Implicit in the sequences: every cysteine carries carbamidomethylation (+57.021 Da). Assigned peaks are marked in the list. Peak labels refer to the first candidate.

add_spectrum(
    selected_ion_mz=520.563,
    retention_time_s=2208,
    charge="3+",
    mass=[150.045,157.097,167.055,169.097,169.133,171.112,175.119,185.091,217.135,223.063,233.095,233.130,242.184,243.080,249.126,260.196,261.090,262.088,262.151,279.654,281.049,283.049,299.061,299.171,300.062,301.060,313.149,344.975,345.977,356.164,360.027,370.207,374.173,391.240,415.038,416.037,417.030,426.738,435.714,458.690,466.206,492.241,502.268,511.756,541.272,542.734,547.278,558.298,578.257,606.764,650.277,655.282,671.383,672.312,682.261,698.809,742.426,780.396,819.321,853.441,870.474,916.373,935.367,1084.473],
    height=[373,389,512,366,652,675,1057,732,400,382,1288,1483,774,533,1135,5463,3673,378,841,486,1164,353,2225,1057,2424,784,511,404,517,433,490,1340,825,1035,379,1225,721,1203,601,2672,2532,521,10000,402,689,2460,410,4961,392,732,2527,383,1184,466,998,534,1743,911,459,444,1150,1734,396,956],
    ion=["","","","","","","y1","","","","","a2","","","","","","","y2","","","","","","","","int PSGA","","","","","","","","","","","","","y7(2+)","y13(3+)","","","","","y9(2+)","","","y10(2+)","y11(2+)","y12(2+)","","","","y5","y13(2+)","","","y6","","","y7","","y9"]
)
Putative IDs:
1. YPSGAPAPHCEMSR [99%]
Mods: only the fixed ones
Monoisotopic mass: 1558.6657 Da
Explained intensity: 25%
Cleavages seen: 10 of 13
Order taken from the database: P6-A7, C10-M12

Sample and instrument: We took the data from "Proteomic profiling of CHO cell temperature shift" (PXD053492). The sample material stems from Cricetulus griseus. Experimental condition: strain: CHO-K1 (monoclonal antibody producing); material: cells; medium: SFM-II; treatment: temperature shift to 31 °C. Digestion: trypsin. Spectra were recorded on Orbitrap Eclipse using HCD fragmentation.